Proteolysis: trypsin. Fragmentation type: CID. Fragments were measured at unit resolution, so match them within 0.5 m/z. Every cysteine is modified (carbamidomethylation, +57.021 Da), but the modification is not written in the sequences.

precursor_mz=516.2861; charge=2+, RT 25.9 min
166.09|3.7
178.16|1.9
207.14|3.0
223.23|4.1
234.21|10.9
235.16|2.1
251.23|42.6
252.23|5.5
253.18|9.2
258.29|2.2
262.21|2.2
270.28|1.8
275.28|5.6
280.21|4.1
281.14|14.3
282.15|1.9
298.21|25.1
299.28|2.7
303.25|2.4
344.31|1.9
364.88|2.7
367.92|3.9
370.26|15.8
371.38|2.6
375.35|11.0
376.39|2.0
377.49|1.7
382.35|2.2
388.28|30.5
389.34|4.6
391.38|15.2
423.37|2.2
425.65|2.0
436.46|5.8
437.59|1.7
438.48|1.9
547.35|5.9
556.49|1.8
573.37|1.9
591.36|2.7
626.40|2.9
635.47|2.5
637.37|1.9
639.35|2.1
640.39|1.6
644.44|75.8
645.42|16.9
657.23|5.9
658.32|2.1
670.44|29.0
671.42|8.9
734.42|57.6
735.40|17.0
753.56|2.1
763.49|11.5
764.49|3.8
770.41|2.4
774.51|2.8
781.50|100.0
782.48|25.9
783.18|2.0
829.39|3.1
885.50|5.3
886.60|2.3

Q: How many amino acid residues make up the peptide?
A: A total of 9 residues.

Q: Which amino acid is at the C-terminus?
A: Lysine [K].

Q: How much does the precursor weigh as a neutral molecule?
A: With 1.00728 as the proton mass, (m/z − 1.00728) × 2 = 1030.558 Da.

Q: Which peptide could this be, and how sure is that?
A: IHHPATLDK, very strong, 99%

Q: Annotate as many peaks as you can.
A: 223.23 [a2], 234.21 [b2-NH3 or b4-H2O²⁺], 251.23 [b2], 262.21 [y2], 370.26 [b3-H2O], 371.38 [b3-H2O+i], 375.35 [y3], 376.39 [y3+i], 388.28 [b3], 389.34 [b3+i], 391.38 [y7²⁺], 547.35 [y5], 626.40 [y6-H2O], 639.35 [b6-H2O], 644.44 [y6], 645.42 [y6+i], 763.49 [y7-H2O], 770.41 [b7], 781.50 [y7], 782.48 [y7+i], 885.50 [b8], 886.60 [b8+i]

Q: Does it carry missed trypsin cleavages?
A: Zero.